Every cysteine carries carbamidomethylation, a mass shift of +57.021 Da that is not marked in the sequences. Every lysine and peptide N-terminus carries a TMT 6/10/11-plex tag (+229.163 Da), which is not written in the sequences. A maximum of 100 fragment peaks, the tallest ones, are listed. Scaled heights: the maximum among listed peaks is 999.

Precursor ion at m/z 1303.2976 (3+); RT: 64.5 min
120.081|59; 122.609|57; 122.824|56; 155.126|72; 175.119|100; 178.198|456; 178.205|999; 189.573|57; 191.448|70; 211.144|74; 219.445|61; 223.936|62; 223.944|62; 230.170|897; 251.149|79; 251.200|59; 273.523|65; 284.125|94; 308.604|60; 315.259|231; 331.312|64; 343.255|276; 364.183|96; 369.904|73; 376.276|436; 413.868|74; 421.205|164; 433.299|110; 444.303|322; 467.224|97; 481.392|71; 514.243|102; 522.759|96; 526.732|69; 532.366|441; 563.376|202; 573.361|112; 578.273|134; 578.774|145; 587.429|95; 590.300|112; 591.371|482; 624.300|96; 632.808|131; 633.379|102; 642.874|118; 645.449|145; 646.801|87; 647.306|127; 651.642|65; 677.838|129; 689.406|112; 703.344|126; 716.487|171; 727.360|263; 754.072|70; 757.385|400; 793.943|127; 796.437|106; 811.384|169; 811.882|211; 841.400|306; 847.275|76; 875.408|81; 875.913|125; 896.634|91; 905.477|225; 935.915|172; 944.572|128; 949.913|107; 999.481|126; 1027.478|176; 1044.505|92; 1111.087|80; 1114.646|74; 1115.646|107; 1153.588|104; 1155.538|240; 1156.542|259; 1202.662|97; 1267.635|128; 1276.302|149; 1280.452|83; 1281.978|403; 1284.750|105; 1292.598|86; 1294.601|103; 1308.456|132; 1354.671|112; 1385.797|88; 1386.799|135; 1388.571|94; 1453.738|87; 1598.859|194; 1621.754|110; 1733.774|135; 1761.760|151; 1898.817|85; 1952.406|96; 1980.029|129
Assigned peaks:
376.28	y1 +K
532.37	y3 +GV
645.45	y4 +I
716.49	y5 +A
944.57	y7 +NN
1202.66	y9 +EE
1598.86	y13
1155.54	y29^3+
343.26	b1 +I
444.30	b2 +T
591.37	b3 +F
905.48	b6 +PGC
1153.59	b8 +FT
1267.64	b9 +N
1354.67	b10 +S
1761.76	b13 +CCS
1898.82	b14 +H
949.91	b14^2+
573.36	b3-H2O
315.26	a1
563.38	a3
1733.77	a13
284.13	int(PGE)
120.08	Imm-F
230.17	intact tag
Match: ITFPGCFTNSCCSHPLSNPGELEENNAIGVK
Assignment confidence: 99%
Mods: only the fixed ones | Calculated monoisotopic mass: 3906.8745 Da | Matched intensity: 36% | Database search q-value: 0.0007 | From protein: Isopentenyl-diphosphate Delta-isomerase 1 (Idi1, P58044) | Protein's organism: Mus musculus | Order not shown by the fragments: P4-C6, F7-T8, C11-S13, P15-N18, P19-L22, G29-V30

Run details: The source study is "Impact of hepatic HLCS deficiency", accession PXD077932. Sample species: Mus musculus. The sample: run type: fraction series; material: liver; genotype: Hlcs floxed; time: 24 h fasted; tmt mix: eGFP-injected control and iCre-injected Hlcs liver knockout; fraction: 9. Protease used: trypsin. Measured on Orbitrap Fusion Lumos (HCD).